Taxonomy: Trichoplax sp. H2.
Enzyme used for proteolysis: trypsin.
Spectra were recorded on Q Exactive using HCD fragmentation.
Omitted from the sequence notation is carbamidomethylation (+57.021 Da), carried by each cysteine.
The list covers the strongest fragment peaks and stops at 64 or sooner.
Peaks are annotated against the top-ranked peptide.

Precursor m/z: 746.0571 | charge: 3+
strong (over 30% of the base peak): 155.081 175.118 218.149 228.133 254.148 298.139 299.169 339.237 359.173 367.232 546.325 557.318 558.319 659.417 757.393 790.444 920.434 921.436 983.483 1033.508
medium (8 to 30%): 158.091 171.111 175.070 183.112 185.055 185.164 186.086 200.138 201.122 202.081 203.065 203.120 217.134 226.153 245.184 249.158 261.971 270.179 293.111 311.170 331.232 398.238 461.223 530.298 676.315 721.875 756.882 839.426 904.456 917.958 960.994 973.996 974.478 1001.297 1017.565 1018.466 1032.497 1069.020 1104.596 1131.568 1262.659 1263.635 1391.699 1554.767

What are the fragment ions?
  175.070 a2
  185.055 b2-H2O
  200.138 y2-H2O
  201.122 y2-NH3
  203.065 b2
  218.149 y2
  254.148 int. PGV
  270.179 int. GVI
  298.139 b3-H2O
  331.232 y3
  359.173 int. NIM
  367.232 int. IPGV
  530.298 int. PGVIY
  546.325 y5
  659.417 y6
  790.444 y7
  960.994 y18++
  974.478 b9
  1017.565 y9
  1104.596 y10
  1262.659 y12
  1391.699 y13
  1554.767 y14

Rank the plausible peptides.
DSIPGVIYEGTSNIMLNTIAK
Assignment confidence: very high
Close rivals: none

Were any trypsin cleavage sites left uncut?
Count: 0.

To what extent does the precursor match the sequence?
The error is +1.7 ppm relative to the theoretical m/z of 746.0558.

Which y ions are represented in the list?
y2, y3, y5, y6, y7, y9, y10, y12, y13, y14 and y18.